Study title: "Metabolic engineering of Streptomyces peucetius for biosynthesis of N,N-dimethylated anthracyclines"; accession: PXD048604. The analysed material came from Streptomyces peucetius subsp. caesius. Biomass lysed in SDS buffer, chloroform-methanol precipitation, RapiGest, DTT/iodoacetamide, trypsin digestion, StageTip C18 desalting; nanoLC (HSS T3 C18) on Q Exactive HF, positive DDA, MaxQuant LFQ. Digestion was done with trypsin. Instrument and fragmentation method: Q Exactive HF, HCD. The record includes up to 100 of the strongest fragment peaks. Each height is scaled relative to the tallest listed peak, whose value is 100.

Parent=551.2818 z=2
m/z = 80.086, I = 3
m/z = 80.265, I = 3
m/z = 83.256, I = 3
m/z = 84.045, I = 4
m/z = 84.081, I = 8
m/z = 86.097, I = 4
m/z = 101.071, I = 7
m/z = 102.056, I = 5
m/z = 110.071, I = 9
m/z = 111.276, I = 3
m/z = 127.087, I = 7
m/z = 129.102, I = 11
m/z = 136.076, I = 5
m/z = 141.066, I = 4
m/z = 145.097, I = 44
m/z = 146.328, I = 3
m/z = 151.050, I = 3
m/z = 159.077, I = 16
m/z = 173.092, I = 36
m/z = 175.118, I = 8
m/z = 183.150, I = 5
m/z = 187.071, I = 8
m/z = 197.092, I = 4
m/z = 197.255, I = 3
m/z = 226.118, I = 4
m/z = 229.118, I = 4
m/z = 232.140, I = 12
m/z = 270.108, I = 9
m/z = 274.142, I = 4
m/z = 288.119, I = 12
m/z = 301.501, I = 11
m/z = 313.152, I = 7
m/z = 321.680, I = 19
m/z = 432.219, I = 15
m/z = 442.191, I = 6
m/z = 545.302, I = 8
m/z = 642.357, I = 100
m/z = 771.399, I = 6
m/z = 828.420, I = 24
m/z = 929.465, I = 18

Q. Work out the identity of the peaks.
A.
84.045: imm E-H2O
86.097: imm L/I
102.056: imm E
141.066: TG-H2O internal
145.097: a2
159.077: TG internal
173.092: b2
175.118: y1
187.071: GE internal
232.140: y2
270.108: TGE-H2O internal
274.142: b3
288.119: TGE internal
313.152: b4-H2O
321.680: y6^2
432.219: y4
442.191: b5-H2O
545.302: y5
642.357: y6
771.399: y7
828.420: y8
929.465: y9

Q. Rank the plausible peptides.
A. TATGEPLAEGR
Confidence: 0.99

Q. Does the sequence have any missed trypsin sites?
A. None.

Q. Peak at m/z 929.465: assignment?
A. The signal at m/z 929.465 is annotated y9: the last 9 residues (TGEPLAEGR), charge 1+.